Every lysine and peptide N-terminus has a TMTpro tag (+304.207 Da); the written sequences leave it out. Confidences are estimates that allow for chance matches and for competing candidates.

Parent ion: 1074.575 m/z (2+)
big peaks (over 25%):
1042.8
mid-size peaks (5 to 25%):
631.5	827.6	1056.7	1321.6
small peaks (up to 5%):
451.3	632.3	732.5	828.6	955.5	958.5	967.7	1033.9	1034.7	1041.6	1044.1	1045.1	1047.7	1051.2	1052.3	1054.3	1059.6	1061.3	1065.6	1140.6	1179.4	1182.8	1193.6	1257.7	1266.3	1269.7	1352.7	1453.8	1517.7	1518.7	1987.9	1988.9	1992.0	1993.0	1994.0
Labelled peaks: {"y_5": 631.5, "y_7 +PV": 827.6, "y_8 +Q": 955.5, "y_11 +GGL": 1182.8, "y_12 +S": 1269.7, "b_3 +TYY": 732.5, "b_8": 1193.6, "b_9 +Q": 1321.6, "b_11 +PV": 1517.7, "precursor-H2O++": 1065.6, "y_5 13C": 632.3, "y_7 13C": 828.6, "b_11 13C": 1518.7}
Leading candidate: TYYM(+15.99)SGGLQPVPIVFR, probability 90%
Mods: oxidation on M4
Calculated monoisotopic mass: 2147.1410 Da
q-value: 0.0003
Protein match: Pyruvate dehydrogenase E1 component subunit beta, mitochondrial (PDHB, P11177)
Protein's organism: Homo sapiens
Measured neutral mass: 2147.135 Da

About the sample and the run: Source organism: Homo sapiens. Conditions of this sample: strain: HEK293T; material: cultured cells; extract: AHA-labelled newly synthesized proteins, streptavidin enrichment. Digestion protease: trypsin. Acquired on Orbitrap Fusion Lumos with CID. The fragment scans are low resolution (about ±0.5 m/z).